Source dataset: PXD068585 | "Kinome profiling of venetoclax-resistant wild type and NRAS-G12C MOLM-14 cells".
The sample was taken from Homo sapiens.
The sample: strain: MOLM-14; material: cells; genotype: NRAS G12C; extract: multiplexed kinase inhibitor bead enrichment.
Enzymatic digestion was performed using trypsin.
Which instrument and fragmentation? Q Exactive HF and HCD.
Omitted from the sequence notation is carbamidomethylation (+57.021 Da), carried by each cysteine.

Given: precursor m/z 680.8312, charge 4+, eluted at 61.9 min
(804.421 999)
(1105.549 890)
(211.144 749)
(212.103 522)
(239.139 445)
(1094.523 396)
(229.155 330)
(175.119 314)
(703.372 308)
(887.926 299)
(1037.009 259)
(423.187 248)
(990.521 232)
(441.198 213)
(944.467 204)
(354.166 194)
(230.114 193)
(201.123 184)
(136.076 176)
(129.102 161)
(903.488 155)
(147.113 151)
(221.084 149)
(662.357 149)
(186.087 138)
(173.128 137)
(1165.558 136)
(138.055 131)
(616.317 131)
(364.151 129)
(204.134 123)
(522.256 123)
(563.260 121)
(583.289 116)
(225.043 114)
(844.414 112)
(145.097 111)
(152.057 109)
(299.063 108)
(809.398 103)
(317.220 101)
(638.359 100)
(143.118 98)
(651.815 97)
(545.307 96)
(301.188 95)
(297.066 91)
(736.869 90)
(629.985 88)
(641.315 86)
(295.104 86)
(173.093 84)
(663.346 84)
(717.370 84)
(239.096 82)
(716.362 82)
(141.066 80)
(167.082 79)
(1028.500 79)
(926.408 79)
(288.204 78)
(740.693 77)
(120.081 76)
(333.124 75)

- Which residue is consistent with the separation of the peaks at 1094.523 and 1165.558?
  For a gap of 71.035, the match is alanine (A), with residue mass 71.037.

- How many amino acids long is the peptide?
  Residue count: 27.

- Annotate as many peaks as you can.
  b3-H2O 212.103 | y10 1094.523 | y1 175.119 | y17++ 887.926 | y20++ 1037.009 | y18++ 944.467 | b3 230.114 | y11 1165.558 | y5 583.289 | y16++ 844.414 | y7 809.398 | y12++ 651.815 | y14++ 736.869 | y18+++ 629.985 | y25++++ 641.315 | b2-H2O 141.066 | y20-NH3++ 1028.500 | y21+++ 740.693 | internal M(ox)GQ 333.124

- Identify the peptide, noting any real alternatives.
  ASAVTAM(ox)GQLSSQGLHAPTSPEHAEAR
Estimated confidence: very high
Not ruled out: -